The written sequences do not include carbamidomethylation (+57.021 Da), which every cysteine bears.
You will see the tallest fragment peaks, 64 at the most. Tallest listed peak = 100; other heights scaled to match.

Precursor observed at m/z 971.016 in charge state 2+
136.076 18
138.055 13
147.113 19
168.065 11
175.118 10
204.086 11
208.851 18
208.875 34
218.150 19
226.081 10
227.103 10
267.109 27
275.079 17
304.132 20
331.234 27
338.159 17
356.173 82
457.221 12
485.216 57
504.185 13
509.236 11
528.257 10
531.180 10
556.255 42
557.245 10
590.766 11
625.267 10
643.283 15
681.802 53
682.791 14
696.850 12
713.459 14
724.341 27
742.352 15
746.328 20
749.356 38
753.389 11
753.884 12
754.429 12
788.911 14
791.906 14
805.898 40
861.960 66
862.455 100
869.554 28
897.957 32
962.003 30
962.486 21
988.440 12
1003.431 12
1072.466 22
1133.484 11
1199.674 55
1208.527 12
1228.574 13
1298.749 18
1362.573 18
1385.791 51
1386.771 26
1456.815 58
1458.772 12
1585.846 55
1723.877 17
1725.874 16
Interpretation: AFHEASVSQDRPTAILAK, 99%
Mods: none
Formula: C85H137N25O27
Calculated mass: 1940.0116 Da
Explained intensity: 67%
Peak labels:
147.113 → y1
218.150 → y2
267.109 → int. HE
331.234 → y3
338.159 → b3-H2O
356.173 → b3
457.221 → a4
485.216 → b4
528.257 → a5
556.255 → b5
625.267 → b6-H2O
643.283 → b6
713.459 → y7
724.341 → b7-H2O
742.352 → b7
749.356 → b14^2
805.898 → b15^2
861.960 → y16^2
862.455 → b16^2
869.554 → y8
897.957 → b17^2
962.003 → prec-H2O^2
962.486 → prec-NH3^2
1072.466 → b10
1199.674 → y11
1228.574 → b11
1298.749 → y12
1385.791 → y13
1456.815 → y14
1585.846 → y15
1723.877 → b16

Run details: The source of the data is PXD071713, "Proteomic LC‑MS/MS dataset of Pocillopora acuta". Organism of origin: Pocillopora acuta. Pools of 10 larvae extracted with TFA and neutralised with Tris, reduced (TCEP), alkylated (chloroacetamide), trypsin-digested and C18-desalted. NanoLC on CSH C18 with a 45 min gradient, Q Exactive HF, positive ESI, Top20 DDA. Sample conditions: material: whole larvae (pool of 10); time: stage 4 settler. Enzyme: trypsin. The measurements used Q Exactive HF as the mass spectrometer and HCD for fragmentation.